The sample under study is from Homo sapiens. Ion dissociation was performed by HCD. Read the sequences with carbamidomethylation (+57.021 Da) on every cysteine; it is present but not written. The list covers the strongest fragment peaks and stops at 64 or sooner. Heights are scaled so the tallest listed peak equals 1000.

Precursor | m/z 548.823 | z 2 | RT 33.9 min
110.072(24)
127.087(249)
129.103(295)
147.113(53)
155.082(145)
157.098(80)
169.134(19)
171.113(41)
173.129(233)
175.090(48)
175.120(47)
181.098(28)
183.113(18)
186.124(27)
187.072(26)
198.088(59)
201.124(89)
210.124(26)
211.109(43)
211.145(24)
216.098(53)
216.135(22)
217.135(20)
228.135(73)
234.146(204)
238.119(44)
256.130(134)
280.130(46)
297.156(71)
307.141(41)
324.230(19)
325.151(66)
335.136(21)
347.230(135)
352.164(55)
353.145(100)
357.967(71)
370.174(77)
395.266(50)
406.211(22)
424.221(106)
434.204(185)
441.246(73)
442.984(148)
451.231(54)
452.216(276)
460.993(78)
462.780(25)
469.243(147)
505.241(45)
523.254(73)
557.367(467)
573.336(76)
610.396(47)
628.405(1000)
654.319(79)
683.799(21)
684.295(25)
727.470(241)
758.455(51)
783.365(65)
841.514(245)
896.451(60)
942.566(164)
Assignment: GPTNVAPIISK
Confidence: confident
Chemical formula: C49H85N13O15
Calculated mass: 1095.6288 Da
Intensity explained: 75%
Source protein: Copine-7 (CPNE7, Q9UBL6)
Residues: 484-494
Protein's organism: Homo sapiens
Neutral mass: 1095.631 Da
Matched peaks:
y6 628.405
y5 557.367
y1-H2O 129.103
b5-NH3 452.216
a2 127.087
y8 841.514
y7 727.470
internal IS-CO 173.129
y2 234.146
y9 942.566
b5 469.243
b2 155.082
y3 347.230
b3 256.130
b4-NH3 353.145
internal IS 201.124
b4 370.174
b6-NH3 523.254
a5 441.246
a3 228.135
internal TN-H2O 198.088
b4-H2O 352.164
b5-H2O 451.231
internal TN 216.098
y1 147.113
internal APII 395.266
y6-H2O 610.396
b3-H2O 238.119
internal VA 171.113
y9-H2O 2+ 462.780
internal PI 211.145
y2-H2O 216.135
internal PII 324.230
internal IS-H2O 183.113